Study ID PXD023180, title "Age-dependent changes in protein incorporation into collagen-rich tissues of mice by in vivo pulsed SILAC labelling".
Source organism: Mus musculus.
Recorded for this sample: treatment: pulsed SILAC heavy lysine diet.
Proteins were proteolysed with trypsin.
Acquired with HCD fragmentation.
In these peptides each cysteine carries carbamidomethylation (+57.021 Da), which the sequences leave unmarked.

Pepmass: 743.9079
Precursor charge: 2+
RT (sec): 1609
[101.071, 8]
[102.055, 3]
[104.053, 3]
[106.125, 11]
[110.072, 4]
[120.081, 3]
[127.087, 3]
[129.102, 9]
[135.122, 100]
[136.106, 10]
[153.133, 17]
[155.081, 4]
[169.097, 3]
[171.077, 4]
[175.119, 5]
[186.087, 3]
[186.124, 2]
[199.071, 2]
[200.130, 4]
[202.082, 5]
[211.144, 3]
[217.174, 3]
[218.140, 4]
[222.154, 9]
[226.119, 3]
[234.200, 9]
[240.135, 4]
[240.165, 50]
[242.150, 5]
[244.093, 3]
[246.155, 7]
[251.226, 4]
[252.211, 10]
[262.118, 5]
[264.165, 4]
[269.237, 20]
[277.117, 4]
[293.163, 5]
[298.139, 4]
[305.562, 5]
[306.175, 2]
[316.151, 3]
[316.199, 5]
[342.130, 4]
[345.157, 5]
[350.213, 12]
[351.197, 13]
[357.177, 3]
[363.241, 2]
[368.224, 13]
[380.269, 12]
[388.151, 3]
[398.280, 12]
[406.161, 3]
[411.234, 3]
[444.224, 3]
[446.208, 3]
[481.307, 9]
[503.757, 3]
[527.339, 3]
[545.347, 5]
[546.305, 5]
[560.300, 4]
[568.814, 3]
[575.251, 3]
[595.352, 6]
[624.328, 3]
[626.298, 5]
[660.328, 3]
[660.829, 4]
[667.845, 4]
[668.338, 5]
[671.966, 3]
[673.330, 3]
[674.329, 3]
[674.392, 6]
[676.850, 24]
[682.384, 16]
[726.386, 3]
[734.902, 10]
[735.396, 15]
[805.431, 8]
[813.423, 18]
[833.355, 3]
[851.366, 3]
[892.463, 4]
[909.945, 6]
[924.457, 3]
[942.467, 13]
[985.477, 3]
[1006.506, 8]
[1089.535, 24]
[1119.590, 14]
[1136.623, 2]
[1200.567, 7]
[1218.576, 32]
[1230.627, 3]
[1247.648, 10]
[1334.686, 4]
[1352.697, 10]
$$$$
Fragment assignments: 153.133 (y1) | 240.165 (y2) | 368.224 (y3) | 481.307 (y4) | 595.352 (y5) | 682.384 (y6) | 813.423 (y7) | 942.467 (y8) | 1089.535 (y9) | 1218.576 (y10) | 1352.697 (y11) | 676.850 (y11++) | 269.237 (b2) | 398.280 (b3) | 545.347 (b4) | 674.392 (b5) | 805.431 (b6) | 892.463 (b7) | 1006.506 (b8) | 503.757 (b8++) | 1119.590 (b9) | 560.300 (b9++) | 1247.648 (b10) | 624.328 (b10++) | 1334.686 (b11) | 667.845 (b11++) | 135.122 (y1-H2O) | 136.106 (y1-NH3) | 222.154 (y2-H2O) | 350.213 (y3-H2O) | 351.197 (y3-NH3) | 924.457 (y8-H2O) | 1200.567 (y10-H2O) | 668.338 (y11-NH3++) | 251.226 (b2-H2O) | 252.211 (b2-NH3) | 380.269 (b3-H2O) | 527.339 (b4-H2O) | 1230.627 (b10-NH3) | 734.902 (precursor-H2O++) | 735.396 (precursor-NH3++) | 202.082 (int SN) | 242.150 (int LQ) | 246.155 (int K[Label:13C(6)]E-H2O) | 264.165 (int K[Label:13C(6)]E) | 277.117 (int EF) | 388.151 (int EFE-H2O) | 406.161 (int EFE) | 411.234 (int K[Label:13C(6)]EF) | 446.208 (int MSNL) | 101.071 (imm(Q)) | 102.055 (imm(E)) | 104.053 (imm(M)) | 120.081 (imm(F))
Best match: K[Label:13C(6)]K[Label:13C(6)]EFEMSNLQSK[Label:13C(6)] - almost certain, 99%
Modified residues: a heavy SILAC label on K1, a heavy SILAC label on K2 and a heavy SILAC label on K12
Formula: C45[13C]18H105N17O21S
Matched intensity: 77%
Backbone bonds with an ion: 11 of 11
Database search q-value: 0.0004
Measured neutral mass: 1485.801 Da
Residues whose order the peaks leave open: none